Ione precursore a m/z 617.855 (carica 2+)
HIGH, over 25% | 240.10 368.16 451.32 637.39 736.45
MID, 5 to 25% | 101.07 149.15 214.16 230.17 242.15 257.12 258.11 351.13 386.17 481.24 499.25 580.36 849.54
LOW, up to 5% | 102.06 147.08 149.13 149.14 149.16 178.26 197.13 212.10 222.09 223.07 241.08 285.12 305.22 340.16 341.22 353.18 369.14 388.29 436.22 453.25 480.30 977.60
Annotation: 451.32: y(1) +K[TMTpro], 580.36: y(2) +E, 637.39: y(3) +G, 736.45: y(4) +V, 849.54: y(5) +L, 977.60: y(6) +Q, 258.11: b(2) +EQ, 386.17: b(3) +Q, 499.25: b(4) +L, 480.30: y(6)-H2O^2+, 240.10: b(2)-H2O, 241.08: b(2)-NH3, 368.16: b(3)-H2O, 369.14: b(3)-NH3, 481.24: b(4)-H2O, 102.06: a(1), 214.16: internal-QL-CO, 242.15: internal-QL, 257.12: internal-QQ, 341.22: internal-QLV, 101.07: Imm-Q, 305.22: cleaved tag
Rank 1: EQQLVGEK[TMTpro], probability 99%
Calculated monoisotopic mass: 1233.6890 Da
Bonds covered: 6 of 7
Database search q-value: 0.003

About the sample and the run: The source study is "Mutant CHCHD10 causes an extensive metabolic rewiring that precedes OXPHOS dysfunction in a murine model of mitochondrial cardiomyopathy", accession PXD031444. Source organism: Mus musculus. Conditions of this sample: material: heart. Protein cleavage by trypsin. Spectra from Orbitrap Fusion Lumos, fragmentation method HCD.